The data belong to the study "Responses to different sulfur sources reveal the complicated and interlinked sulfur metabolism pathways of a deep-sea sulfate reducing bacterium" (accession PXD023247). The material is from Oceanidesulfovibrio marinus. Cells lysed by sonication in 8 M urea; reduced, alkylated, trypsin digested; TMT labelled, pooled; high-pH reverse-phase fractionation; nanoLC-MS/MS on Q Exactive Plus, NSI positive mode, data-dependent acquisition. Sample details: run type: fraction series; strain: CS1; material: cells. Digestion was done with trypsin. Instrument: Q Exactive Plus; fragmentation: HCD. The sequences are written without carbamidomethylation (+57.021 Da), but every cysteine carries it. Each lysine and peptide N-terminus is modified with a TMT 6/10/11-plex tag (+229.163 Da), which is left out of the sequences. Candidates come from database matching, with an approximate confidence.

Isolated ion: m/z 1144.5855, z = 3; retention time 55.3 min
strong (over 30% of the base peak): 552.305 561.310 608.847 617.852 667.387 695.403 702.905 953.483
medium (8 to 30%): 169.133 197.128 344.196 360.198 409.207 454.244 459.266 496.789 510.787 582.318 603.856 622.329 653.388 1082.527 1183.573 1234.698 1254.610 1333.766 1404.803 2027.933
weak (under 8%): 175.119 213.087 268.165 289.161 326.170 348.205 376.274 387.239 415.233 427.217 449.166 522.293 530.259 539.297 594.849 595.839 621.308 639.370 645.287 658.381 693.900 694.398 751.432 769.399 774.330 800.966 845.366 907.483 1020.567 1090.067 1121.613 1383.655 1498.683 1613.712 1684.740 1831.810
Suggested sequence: GGTHLPDITLVAPVFADDEATEPSFYVANR (0.99)
Modifications: only the fixed ones | Elemental formula: C152[13C]4H236N37[15N]O49 | Monoisotopic mass: 3430.7248 Da | Mass error: +2.9 ppm | Share of listed intensity explained: 90% | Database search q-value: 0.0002 | Order not shown by the fragments: G1-H4, P6-D7, P23-S24
Fragment assignments: 552.305 b9-H2O++; 608.847 b10-H2O++; 953.483 y8; 617.852 b10++; 667.387 b11++; 695.403 b5; 561.310 b9++; 702.905 b12++; 510.787 b8++; 1404.803 b12; 454.244 b7++; 582.318 b4; 1333.766 b11; 1183.573 y10; 197.128 internal PV; 360.198 y3; 1254.610 y11; 1082.527 y9; 169.133 internal PV-CO; 344.196 internal PVF; 459.266 y4; 2027.933 y18; 622.329 y5; 1234.698 b10; 415.233 internal APVF; 907.483 b7; 348.205 b5++; 530.259 internal PVFAD; 175.119 y1; 1020.567 b8; 1613.712 y14; 800.966 b14++; 1684.740 y15; 1383.655 y12; 289.161 y2; 645.287 internal PVFADD; 1498.683 y13; 213.087 internal PD; 326.170 internal LPD; 1831.810 y16; 769.399 y6; 427.217 internal PDIT; 751.432 b13++; 694.398 b12-H2O++ iso1; 658.381 b11-H2O++; 449.166 internal FADD; 1121.613 b9; 268.165 internal VAP; 693.900 b12-H2O++; 639.370 internal PDITLV